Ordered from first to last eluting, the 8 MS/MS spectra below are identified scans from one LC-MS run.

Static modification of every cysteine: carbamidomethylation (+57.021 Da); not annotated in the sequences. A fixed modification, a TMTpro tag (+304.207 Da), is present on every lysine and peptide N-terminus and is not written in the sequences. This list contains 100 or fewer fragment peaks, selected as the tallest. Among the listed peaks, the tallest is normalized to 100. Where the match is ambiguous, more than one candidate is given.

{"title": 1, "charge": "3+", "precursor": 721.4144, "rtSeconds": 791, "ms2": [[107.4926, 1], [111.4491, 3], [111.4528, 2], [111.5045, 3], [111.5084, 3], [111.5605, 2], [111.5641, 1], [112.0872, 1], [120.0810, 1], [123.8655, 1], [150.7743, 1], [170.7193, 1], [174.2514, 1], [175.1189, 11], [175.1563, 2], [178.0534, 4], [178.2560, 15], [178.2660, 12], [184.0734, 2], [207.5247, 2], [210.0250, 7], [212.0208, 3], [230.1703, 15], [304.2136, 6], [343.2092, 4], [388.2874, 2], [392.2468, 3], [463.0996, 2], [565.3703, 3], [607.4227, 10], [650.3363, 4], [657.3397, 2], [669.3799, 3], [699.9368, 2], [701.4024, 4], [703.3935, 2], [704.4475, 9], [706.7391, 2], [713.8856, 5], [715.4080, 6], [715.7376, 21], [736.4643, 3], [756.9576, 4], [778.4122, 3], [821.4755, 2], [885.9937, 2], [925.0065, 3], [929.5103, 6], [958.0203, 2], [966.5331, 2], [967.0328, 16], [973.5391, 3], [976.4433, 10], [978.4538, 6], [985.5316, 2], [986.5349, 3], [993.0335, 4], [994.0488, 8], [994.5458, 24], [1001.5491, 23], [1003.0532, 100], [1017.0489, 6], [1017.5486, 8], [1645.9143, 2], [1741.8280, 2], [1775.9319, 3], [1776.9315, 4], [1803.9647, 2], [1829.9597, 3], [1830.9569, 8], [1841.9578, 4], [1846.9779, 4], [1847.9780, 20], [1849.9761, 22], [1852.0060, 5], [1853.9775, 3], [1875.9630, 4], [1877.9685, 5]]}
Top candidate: SEENTKEEKR
Certainty: high
Alternatives: none close
Annotation: y1 +R = 175.1189, y2 +K = 607.4227, y2 2+ = 304.2136, y3 +E = 736.4643, y6 2+ +TKE = 699.9368, y7 2+ +N = 756.9576, y8 2+ +E = 821.4755, y9 2+ +E = 885.9937, b1 +S = 392.2468, b3 +EE = 650.3363, b7 2+ = 713.8856, b8 2+ +E = 778.4122, b9 2+ +K = 994.5458, p-H2O 3+ = 715.4080, p-NH3 3+ = 715.7376, imm R-NH3 = 112.0872

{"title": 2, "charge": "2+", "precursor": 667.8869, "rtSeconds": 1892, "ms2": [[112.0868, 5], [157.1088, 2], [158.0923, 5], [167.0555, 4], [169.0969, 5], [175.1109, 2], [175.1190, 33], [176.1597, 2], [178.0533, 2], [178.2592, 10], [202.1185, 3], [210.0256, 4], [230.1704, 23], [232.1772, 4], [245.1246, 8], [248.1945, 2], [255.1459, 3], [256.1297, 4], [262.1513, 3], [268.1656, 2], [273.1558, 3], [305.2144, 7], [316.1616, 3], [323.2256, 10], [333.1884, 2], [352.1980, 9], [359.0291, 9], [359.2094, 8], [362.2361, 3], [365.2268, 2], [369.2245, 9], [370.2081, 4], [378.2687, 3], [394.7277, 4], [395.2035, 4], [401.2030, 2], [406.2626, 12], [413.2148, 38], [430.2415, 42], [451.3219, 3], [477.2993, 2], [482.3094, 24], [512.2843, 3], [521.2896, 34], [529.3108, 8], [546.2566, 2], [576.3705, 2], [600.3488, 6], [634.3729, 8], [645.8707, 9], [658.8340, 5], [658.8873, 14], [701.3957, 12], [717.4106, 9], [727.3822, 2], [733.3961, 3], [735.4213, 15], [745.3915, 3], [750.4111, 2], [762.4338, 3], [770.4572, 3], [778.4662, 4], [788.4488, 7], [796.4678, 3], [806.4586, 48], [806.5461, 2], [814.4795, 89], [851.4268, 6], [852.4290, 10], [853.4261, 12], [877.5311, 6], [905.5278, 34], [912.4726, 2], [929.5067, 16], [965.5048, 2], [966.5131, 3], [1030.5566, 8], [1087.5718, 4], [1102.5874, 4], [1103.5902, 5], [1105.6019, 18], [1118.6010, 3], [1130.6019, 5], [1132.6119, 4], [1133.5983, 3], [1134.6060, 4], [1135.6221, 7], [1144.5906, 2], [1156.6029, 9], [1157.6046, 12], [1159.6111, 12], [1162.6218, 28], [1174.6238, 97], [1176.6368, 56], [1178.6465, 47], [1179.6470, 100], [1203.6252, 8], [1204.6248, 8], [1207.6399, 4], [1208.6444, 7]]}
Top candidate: TDLTAVPASR
Certainty: high
Alternatives: none close
Annotation: y1 +R = 175.1190, y2 +S = 262.1513, y3 +A = 333.1884, y4 +P = 430.2415, y5 +V = 529.3108, y6 +A = 600.3488, y7 +T = 701.3957, y8 +L = 814.4795, y9 +D = 929.5067, b1 +T = 406.2626, b2 +D = 521.2896, b3 +L = 634.3729, b4 +T = 735.4213, b5 +A = 806.4586, b6 +V = 905.5278, y1-H2O = 157.1088, y1-NH3 = 158.0923, y2-NH3 = 245.1246, y3-NH3 = 316.1616, y4-NH3 = 413.2148, y5-NH3 = 512.2843, y8-H2O = 796.4678, y9-NH3 = 912.4726, b4-H2O = 717.4106, b5-H2O = 788.4488, a1 = 378.2687, a5 = 778.4662, a6 = 877.5311, internal-PAS = 256.1297, internal-AVP = 268.1656, internal-DLTA = 401.2030, imm R-NH3 = 112.0868, tag ion = 305.2144
Further peaks fit a co-eluting peptide: TAVCDIPPR (2+), giving y3 = 369.2245, b2 = 477.2993, y4 = 482.3094, b3 = 576.3705, b5 = 851.4268

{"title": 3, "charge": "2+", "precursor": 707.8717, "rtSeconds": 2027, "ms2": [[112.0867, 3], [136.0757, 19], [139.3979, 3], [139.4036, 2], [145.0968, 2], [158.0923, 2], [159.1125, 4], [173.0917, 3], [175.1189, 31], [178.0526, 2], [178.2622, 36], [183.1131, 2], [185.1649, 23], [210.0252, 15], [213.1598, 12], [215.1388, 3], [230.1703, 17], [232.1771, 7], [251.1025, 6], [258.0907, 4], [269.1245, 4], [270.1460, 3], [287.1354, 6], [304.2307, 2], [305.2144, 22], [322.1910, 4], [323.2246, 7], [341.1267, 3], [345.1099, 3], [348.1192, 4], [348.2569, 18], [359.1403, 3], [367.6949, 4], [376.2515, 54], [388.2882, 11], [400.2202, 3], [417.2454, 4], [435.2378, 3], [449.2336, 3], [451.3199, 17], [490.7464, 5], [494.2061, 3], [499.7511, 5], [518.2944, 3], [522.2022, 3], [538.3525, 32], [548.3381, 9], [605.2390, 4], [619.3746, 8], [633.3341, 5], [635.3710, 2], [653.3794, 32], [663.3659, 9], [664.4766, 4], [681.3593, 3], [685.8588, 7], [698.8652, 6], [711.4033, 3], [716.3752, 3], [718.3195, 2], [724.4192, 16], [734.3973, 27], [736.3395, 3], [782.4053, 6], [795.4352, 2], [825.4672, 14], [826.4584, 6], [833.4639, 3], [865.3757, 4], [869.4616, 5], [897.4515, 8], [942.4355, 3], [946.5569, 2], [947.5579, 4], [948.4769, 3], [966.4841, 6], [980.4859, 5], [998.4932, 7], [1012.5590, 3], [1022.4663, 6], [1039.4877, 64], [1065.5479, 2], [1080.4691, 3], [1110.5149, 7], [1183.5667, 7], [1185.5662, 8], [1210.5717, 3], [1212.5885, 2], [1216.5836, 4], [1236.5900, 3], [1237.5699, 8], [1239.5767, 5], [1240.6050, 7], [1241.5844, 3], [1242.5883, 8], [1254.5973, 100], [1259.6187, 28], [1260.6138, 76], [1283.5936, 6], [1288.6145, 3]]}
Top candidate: APCTYTLER
Certainty: high
Alternatives: none close
Annotation: y1 +R = 175.1189, y3 +LE = 417.2454, y4 +T = 518.2944, y5 +Y = 681.3593, y6 +T = 782.4053, y7 +C = 942.4355, y8 +P = 1039.4877, b1 +A = 376.2515, b3 +PC = 633.3341, b5 +TY = 897.4515, b6 +T = 998.4932, y1-NH3 = 158.0923, y2-NH3 = 287.1354, y3-NH3 = 400.2202, y8-NH3 = 1022.4663, b4-H2O = 716.3752, b6-H2O = 980.4859, a1 = 348.2569, p-H2O 2+ = 698.8652, internal-PCT-H2O = 341.1267, internal-PCT = 359.1403, internal-PCTY = 522.2022, imm R-NH3 = 112.0867, imm Y = 136.0757, tag ion = 305.2144

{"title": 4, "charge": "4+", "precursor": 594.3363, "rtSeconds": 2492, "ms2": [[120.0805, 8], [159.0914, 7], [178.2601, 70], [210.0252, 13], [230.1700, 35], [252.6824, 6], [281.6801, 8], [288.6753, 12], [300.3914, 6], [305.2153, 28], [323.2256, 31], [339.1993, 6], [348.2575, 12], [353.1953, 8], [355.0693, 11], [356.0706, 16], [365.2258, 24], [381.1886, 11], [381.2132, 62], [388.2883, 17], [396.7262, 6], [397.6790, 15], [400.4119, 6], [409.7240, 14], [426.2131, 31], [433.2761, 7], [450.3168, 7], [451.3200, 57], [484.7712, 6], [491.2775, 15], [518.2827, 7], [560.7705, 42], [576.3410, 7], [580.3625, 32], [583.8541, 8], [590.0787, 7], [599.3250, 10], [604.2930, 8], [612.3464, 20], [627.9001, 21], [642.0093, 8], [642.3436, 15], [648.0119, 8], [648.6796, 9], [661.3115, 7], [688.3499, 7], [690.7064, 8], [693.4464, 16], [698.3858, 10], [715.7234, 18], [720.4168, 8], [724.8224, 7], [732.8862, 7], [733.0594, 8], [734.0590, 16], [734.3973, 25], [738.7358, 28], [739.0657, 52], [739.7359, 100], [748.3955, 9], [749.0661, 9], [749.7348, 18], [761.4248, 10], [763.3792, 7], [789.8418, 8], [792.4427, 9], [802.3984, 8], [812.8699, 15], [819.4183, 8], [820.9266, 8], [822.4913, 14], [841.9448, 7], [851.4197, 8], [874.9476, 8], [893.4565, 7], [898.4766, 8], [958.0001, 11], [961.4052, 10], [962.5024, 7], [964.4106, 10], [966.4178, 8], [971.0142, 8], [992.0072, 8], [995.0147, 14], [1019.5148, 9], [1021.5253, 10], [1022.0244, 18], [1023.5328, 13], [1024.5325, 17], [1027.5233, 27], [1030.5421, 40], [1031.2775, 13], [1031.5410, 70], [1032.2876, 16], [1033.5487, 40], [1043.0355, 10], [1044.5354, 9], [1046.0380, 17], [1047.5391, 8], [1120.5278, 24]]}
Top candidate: RDENWDKEIEK
Certainty: high
Alternatives: none close
Annotation: y1 +K = 451.3200, y2 +E = 580.3625, y3 +I = 693.4464, y4 +E = 822.4913, y5 2+ +K = 627.9001, b2 +RD = 576.3410, b2 2+ = 288.6753, b3 2+ +E = 353.1953, b4 +N = 819.4183, b6 +WD = 1120.5278, b6 2+ = 560.7705, b7 3+ +K = 518.2827, b10 2+ +EIE = 962.5024, b10 3+ = 642.0093, y2-H2O 2+ = 281.6801, b3-NH3 = 688.3499, b4-NH3 = 802.3984, p-NH3 4+ = 590.0787, imm W = 159.0914, tag ion = 305.2153, b10 3+ 13C = 642.3436

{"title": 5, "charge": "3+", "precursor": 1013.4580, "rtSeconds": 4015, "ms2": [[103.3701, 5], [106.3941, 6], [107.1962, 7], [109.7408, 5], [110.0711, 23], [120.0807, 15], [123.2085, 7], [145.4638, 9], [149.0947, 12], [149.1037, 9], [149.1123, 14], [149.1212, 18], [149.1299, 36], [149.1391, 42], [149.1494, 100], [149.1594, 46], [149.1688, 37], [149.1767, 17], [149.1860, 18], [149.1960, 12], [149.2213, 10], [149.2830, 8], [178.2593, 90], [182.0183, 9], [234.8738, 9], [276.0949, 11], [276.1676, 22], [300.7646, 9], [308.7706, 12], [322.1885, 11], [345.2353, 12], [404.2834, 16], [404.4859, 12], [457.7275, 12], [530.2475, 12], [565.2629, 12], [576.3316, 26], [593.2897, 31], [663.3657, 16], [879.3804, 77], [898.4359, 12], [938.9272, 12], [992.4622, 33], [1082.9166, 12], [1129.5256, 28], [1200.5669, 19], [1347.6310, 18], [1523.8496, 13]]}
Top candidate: VGDSM(+15.99)SM(+15.99)GNDFDVFAHIGNDTSETR
Certainty: fairly high
Alternatives: none close
Annotation: y2 +TR = 276.1676, y5 +TSE = 593.2897, y8 +GND = 879.3804, y9 +I = 992.4622, y10 +H = 1129.5256, y10 2+ = 565.2629, y11 +A = 1200.5669, y12 +F = 1347.6310, b1 +V = 404.2834, b3 +GD = 576.3316, b4 +S = 663.3657, internal-AHI = 322.1885, imm H = 110.0711, imm F = 120.0807

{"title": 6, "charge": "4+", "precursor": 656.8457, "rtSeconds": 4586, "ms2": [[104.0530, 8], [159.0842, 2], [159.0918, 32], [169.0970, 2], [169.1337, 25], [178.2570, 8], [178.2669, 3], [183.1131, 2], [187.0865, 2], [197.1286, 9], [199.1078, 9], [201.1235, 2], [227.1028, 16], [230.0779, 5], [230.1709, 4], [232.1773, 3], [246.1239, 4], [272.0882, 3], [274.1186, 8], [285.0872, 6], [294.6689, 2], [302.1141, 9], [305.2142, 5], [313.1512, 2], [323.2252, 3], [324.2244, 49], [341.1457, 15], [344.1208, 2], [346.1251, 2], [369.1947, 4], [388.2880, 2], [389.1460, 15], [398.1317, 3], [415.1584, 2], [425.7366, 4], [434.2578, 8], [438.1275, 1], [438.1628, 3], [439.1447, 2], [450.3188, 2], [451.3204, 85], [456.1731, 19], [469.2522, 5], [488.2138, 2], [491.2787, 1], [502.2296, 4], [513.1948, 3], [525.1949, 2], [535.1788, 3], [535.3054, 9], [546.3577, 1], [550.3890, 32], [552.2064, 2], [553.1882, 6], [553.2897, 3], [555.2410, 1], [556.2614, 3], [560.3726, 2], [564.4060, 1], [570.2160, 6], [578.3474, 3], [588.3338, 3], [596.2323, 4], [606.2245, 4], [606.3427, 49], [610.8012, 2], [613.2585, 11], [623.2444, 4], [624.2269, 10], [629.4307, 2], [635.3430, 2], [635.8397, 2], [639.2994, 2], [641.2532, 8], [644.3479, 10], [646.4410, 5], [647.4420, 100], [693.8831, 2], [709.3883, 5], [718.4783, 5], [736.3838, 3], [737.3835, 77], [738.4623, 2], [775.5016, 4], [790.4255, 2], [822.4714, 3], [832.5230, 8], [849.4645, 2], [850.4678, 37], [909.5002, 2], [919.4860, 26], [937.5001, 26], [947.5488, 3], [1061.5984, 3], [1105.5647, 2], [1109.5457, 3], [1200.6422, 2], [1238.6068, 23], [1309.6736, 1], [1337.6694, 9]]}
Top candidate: ETAMLSWDVPENDGGAPVK
Certainty: high
Alternatives: none close
Annotation: y1 +K = 451.3204, y2 +V = 550.3890, y3 +P = 647.4420, y3 2+ = 324.2244, y4 +A = 718.4783, y5 +G = 775.5016, y6 +G = 832.5230, y7 +D = 947.5488, y8 +N = 1061.5984, y10 2+ +PE = 644.3479, y11 2+ +V = 693.8831, b1 +E = 434.2578, b2 +T = 535.3054, b3 +A = 606.3427, b4 +M = 737.3835, b5 +L = 850.4678, b6 +S = 937.5001, b8 +WD = 1238.6068, b9 +V = 1337.6694, y3-H2O = 629.4307, y10-H2O 2+ = 635.3430, y10-NH3 2+ = 635.8397, b3-H2O = 588.3338, b6-H2O = 919.4860, b7-H2O = 1105.5647, a3 = 578.3474, a4 = 709.3883, a5 = 822.4714, a6 = 909.5002, a9 = 1309.6736, internal-AP = 169.0970, internal-VP-CO = 169.1337, internal-LS-H2O = 183.1131, internal-VP = 197.1286, internal-PE-CO = 199.1078, internal-LS = 201.1235, internal-PE = 227.1028, internal-ND = 230.0779, internal-SW-CO = 246.1239, internal-SW = 274.1186, internal-WD = 302.1141, internal-PEN = 341.1457, internal-NDGG = 344.1208, internal-SWD = 389.1460, internal-PEND = 456.1731, internal-SWDV = 488.2138, internal-LSWD = 502.2296, internal-PENDG = 513.1948, internal-PENDGG = 570.2160, imm M = 104.0530, imm W = 159.0918, tag ion = 305.2142

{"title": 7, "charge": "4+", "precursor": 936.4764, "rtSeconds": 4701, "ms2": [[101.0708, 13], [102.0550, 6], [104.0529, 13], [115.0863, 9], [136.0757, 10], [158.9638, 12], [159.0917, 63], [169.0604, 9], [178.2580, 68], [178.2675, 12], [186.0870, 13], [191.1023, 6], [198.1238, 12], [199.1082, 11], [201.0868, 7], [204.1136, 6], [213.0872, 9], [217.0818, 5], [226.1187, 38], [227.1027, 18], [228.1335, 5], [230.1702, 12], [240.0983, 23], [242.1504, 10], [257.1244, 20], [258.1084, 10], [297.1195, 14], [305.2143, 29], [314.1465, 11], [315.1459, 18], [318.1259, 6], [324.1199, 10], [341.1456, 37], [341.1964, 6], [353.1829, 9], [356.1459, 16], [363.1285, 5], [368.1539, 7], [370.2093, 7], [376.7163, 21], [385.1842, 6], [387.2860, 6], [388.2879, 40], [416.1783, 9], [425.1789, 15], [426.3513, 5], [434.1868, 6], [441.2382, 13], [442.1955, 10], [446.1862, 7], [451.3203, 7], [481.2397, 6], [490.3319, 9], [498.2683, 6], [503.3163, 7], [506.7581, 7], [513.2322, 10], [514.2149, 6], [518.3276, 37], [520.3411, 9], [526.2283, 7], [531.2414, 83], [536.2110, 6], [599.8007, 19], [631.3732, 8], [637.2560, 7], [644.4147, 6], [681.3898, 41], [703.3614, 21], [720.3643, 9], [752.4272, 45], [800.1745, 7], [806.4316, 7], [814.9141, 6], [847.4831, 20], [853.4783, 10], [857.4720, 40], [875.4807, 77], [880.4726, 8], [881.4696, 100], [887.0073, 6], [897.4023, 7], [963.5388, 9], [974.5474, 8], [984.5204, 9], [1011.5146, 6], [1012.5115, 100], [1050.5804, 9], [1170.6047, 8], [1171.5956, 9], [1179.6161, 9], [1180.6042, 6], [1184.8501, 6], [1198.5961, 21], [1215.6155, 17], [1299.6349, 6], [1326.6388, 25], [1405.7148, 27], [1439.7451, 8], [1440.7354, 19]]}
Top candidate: GGVYAEMWQLQQQGQETVPEESKPQDTA
Certainty: fairly high
Alternatives: none close
Annotation: y2 +TA = 191.1023, y4 +QD = 434.1868, y5 +P = 531.2414, y6 +K = 963.5388, y7 +S = 1050.5804, y8 +E = 1179.6161, y10 +PE = 1405.7148, y10 2+ = 703.3614, b3 +GGV = 518.3276, b4 +Y = 681.3898, b5 +A = 752.4272, b6 +E = 881.4696, b7 +M = 1012.5115, b8 +W = 1198.5961, b9 +Q = 1326.6388, b10 +L = 1439.7451, y4-H2O = 416.1783, y5-H2O = 513.2322, y5-NH3 = 514.2149, a3 = 490.3319, a6 = 853.4783, a7 = 984.5204, internal-QQG = 314.1465, internal-PQD = 341.1456, internal-PEE = 356.1459, internal-QLQ = 370.2093, internal-QQQ = 385.1842, internal-PQDT = 442.1955, internal-MWQ = 446.1862, internal-QLQQ = 498.2683, internal-PEESK = 875.4807, imm Q = 101.0708, imm E = 102.0550, imm M = 104.0529, imm Y = 136.0757, imm W = 159.0917, tag ion = 305.2143

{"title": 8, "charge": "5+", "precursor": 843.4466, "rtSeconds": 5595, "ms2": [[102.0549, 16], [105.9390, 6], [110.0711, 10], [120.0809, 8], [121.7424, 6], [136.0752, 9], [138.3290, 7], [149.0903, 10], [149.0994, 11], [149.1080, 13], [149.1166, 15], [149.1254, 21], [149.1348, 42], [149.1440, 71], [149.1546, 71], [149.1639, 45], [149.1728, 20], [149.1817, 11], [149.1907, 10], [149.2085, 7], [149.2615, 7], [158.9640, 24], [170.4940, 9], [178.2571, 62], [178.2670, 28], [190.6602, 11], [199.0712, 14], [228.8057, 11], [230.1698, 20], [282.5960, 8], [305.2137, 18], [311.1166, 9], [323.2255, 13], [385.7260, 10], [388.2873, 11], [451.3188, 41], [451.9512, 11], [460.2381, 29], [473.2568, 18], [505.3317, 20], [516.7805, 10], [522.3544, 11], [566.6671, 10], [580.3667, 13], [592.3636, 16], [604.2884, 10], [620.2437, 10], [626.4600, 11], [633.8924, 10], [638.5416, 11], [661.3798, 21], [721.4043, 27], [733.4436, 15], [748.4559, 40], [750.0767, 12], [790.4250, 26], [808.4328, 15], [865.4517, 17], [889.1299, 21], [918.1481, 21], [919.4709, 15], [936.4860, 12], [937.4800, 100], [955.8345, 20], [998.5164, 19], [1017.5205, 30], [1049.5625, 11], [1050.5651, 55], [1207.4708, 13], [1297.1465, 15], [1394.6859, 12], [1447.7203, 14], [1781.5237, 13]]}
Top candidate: SLSESELIGELSADFDRSTYQDKPSTPAEK
Certainty: fairly high
Alternatives: none close
Annotation: y1 +K = 451.3188, y2 +E = 580.3667, y4 +PA = 748.4559, y8 2+ = 733.4436, y21 3+ = 998.5164, y22 3+ +G = 1017.5205, b2 +SL = 505.3317, b3 +S = 592.3636, b4 +E = 721.4043, b5 +S = 808.4328, b6 +E = 937.4800, b7 +L = 1050.5651, b5-H2O = 790.4250, b6-H2O = 919.4709, imm E = 102.0549, imm F = 120.0809, imm Y = 136.0752, tag ion = 305.2137

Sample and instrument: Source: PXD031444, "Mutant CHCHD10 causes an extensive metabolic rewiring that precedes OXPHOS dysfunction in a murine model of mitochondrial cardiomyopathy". The analysed material came from Mus musculus. Conditions of this sample: material: heart. The protein sample was treated with trypsin for digestion. Instrument = Orbitrap Fusion Lumos; fragmentation = HCD.